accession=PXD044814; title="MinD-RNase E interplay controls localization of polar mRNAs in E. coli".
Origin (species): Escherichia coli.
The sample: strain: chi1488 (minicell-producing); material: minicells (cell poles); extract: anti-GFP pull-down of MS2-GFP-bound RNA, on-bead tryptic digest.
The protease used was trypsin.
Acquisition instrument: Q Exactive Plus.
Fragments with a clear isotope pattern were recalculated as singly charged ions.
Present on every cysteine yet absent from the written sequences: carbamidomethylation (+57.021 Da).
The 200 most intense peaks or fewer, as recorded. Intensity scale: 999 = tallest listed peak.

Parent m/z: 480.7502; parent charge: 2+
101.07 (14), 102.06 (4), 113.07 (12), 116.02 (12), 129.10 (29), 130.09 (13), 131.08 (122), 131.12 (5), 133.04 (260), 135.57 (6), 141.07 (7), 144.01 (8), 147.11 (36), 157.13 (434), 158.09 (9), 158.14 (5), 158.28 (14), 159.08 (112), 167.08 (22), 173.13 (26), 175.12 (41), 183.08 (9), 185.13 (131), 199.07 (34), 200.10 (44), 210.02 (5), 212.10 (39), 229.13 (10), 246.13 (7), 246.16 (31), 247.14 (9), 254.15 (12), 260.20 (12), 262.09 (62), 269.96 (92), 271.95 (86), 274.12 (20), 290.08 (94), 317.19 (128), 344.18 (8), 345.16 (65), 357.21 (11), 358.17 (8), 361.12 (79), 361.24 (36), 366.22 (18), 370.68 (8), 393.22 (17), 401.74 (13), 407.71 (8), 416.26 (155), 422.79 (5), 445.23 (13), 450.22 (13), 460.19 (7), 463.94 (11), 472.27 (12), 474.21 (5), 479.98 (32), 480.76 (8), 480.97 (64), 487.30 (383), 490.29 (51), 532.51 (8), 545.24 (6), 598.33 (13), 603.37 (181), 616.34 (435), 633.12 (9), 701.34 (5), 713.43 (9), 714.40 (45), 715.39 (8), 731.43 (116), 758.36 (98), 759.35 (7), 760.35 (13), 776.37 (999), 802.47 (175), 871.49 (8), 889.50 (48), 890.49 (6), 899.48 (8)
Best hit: ALCEAVAAR [99%]
PTMs: only the fixed ones
Formula: C39H69N13O13S
Monoisotopic mass: 959.4859 Da
Mass error: -0.0 ppm
Bond coverage: 8 of 8
Protein: Bifunctional protein PutA (putA, P09546)
Taxon: Escherichia coli
Precursor neutral mass: 959.486 Da
Stretches of unproven order: none
Peak labels: 175.12 y1, 246.16 y2, 317.19 y3, 416.26 y4, 487.30 y5, 616.34 y6, 776.37 y7, 445.23 y8²⁺, 185.13 b2, 345.16 b3, 474.21 b4, 545.24 b5, 158.09 y1-NH3, 229.13 y2-NH3, 598.33 y6-H2O, 758.36 y7-H2O, 759.35 y7-NH3, 157.13 a2, 246.13 LC-CO internal, 262.09 CE-CO internal, 274.12 LC internal, 290.08 CE internal, 361.12 CEA internal, 460.19 CEAV internal, 102.06 Imm-E, 133.04 Imm-C(cam), 158.14 a2 13C